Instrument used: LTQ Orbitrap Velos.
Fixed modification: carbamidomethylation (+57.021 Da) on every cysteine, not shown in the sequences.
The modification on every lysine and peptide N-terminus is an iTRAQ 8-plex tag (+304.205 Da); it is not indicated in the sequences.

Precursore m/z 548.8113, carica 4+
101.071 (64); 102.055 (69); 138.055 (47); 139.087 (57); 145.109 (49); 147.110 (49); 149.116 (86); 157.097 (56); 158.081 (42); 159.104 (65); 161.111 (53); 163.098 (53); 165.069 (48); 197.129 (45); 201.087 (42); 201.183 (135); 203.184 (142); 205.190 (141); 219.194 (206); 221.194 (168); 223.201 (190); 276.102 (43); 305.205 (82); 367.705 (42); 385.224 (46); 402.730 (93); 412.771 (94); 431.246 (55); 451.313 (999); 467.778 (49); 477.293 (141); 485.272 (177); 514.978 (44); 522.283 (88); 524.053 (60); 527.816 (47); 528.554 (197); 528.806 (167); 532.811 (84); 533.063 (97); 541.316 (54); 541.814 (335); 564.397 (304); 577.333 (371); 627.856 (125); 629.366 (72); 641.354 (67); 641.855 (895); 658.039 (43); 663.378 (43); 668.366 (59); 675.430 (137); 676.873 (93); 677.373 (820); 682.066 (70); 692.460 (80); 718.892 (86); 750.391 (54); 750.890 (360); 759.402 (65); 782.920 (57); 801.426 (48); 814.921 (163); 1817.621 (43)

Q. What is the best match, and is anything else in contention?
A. SKEEAEAM(ox)QLK, 0.99

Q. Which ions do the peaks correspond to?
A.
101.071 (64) Imm-Q; 102.055 (69) Imm-E; 138.055 (47) ?; 139.087 (57) ?; 145.109 (49) ?; 147.110 (49) ?; 149.116 (86) ?; 157.097 (56) ?; 158.081 (42) ?; 159.104 (65) ?; 161.111 (53) ?; 163.098 (53) ?; 165.069 (48) ?; 197.129 (45) ?; 201.087 (42) internal EA; 201.183 (135) ?; 203.184 (142) ?; 205.190 (141) ?; 219.194 (206) ?; 221.194 (168) ?; 223.201 (190) ?; 276.102 (43) internal M(ox)Q; 305.205 (82) cleaved tag; 367.705 (42) ?; 385.224 (46) ?; 402.730 (93) ?; 412.771 (94) b2^2; 431.246 (55) ?; 451.313 (999) y1; 467.778 (49) ?; 477.293 (141) b3^2; 485.272 (177) ?; 514.978 (44) ?; 522.283 (88) ?; 524.053 (60) ?; 527.816 (47) ?; 528.554 (197) ?; 528.806 (167) ?; 532.811 (84) b4-H2O^2; 533.063 (97) ?; 541.316 (54) ?; 541.814 (335) b4^2; 564.397 (304) y2; 577.333 (371) b5^2; 627.856 (125) ?; 629.366 (72) ?; 641.354 (67) ?; 641.855 (895) b6^2; 658.039 (43) ?; 663.378 (43) ?; 668.366 (59) b7-H2O^2; 675.430 (137) y3-NH3; 676.873 (93) ?; 677.373 (820) b7^2; 682.066 (70) ?; 692.460 (80) y3; 718.892 (86) ?; 750.391 (54) ?; 750.890 (360) b8^2; 759.402 (65) ?; 782.920 (57) ?; 801.426 (48) ?; 814.921 (163) b9^2; 1817.621 (43) ?

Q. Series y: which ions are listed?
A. y1, y2 and y3.